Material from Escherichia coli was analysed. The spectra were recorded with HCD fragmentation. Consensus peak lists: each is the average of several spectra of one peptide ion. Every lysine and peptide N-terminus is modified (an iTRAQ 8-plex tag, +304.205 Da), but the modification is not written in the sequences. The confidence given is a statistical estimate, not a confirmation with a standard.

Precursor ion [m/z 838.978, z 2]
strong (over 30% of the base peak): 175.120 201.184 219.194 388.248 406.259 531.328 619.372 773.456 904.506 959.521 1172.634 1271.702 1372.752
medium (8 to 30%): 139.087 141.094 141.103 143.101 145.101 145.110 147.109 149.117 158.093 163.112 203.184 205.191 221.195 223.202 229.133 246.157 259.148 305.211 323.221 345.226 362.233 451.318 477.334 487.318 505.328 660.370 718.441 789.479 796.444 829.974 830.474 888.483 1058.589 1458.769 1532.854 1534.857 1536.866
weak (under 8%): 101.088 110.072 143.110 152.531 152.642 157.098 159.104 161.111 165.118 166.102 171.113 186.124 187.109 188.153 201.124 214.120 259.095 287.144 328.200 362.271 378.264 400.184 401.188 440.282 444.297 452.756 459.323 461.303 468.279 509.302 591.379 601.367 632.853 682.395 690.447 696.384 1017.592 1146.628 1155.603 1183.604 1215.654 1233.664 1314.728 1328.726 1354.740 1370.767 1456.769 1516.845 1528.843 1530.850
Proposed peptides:
* TVNVADIESVVAR, secure
Mods: only the fixed ones; Monoisotopic mass: 1675.9412 Da; Share of listed intensity explained: 51%; Bonds covered: 12 of 12; Organism: Escherichia coli; Residues the ladder does not order: none
Fragment annotation: y1 (175.120), y2 (246.157), y3 (345.226), y4 (444.297), y5 (531.328), y6 (660.370), y7 (773.456), y8 (888.483), y9 (959.521), y10 (1058.589), y11 (1172.634), y12 (1271.702), b1 (406.259), b2 (505.328), b3 (619.372), b4 (718.441), b5 (789.479), b6 (904.506), b7 (1017.592), b8 (1146.628), b9 (1233.664), y1-NH3 (158.093), y2-NH3 (229.133), y3-NH3 (328.200), y11-NH3 (1155.603), b2-H2O (487.318), b3-H2O (601.367), b9-H2O (1215.654), b10-H2O (1314.728), a1 (378.264), a2 (477.334), a3 (591.379), a4 (690.447), precursor-H2O++ (829.974), precursor-NH3++ (830.474), int(VA) (171.113), int(VN-CO) (186.124), int(SV) (187.109), int(VN) (214.120), int(NVAD) (400.184), cleaved tag (305.211)